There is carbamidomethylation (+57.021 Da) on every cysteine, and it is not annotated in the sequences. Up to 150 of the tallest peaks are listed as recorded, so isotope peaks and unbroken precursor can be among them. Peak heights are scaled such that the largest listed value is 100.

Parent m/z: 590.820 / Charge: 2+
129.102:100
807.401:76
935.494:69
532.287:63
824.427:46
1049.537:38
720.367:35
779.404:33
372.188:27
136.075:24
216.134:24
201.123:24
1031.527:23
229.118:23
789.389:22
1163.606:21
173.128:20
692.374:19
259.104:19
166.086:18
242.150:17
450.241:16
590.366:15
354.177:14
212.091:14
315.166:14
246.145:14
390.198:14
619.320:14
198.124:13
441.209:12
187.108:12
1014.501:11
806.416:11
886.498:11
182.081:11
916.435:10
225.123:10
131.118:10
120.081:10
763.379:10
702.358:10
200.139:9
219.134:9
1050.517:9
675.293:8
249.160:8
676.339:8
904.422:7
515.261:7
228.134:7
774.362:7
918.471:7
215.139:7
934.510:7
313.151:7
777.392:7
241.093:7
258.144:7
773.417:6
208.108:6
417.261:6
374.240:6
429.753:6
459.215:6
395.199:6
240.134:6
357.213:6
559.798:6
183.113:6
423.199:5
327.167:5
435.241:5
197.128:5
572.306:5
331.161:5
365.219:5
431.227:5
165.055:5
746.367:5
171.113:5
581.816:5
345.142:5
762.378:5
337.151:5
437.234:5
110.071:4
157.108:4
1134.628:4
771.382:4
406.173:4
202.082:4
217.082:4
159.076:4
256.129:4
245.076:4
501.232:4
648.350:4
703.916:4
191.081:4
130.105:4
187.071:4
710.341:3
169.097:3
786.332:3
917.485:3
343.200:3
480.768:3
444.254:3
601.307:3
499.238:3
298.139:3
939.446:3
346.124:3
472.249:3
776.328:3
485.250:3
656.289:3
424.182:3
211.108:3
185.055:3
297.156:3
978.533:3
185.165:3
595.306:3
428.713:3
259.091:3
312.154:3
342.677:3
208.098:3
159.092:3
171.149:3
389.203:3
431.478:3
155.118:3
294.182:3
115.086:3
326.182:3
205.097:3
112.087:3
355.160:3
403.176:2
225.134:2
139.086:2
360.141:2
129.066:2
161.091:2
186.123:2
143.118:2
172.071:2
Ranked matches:
- RFLDSTSKNL, confident
PTMs: none
Formula: C51H85N15O17
Monoisotopic mass: 1179.6248 Da
Cleavages seen: 7 of 9
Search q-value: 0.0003
Protein match: Guanyl-specific ribonuclease pgl-1 (pgl-1, Q9TZQ3)
Residues: 411-420
Fragment annotation: b7 at 807.401 | b8 at 935.494 | b4 at 532.287 | b9 at 1049.537 | b6 at 720.367 | a7 at 779.404 | b9-H2O at 1031.527 | y2-NH3 at 229.118 | b7-H2O at 789.389 | a6 at 692.374 | y2 at 246.145 | b5 at 619.320 | imm F at 120.081 | b6-H2O at 702.358 | b4-NH3 at 515.261 | y2-H2O at 228.134 | b8-NH3 at 918.471 | b3 at 417.261 | y3 at 374.240 | b7-H2O 2+ at 395.199 | y3-NH3 at 357.213 | int(TSKN) at 431.227 | y7-H2O at 746.367 | p-H2O 2+ at 581.816 | b8-H2O at 917.485 | b5-H2O at 601.307 | imm R-NH3 at 112.087

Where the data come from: The sample was sourced from Caenorhabditis elegans. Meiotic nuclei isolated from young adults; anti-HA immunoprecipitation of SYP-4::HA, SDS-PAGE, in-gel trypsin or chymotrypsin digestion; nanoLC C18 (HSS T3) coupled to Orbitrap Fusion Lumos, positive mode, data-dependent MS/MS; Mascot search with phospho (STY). The sample: strain: syp-4::ha(ie29); gfp::cosa-1(meIs8); genotype: HA-tagged SYP-4, GFP-tagged COSA-1; material: meiotic nuclei from germline; time: young adult (48 hours after L1); medium: peptone-enriched nematode growth medium with E. coli OP50; treatment: bait: anti-HA antibody (SYP-4::HA); extract: anti-HA immunoprecipitation, in-gel digestion. Digestion enzyme: chymotrypsin.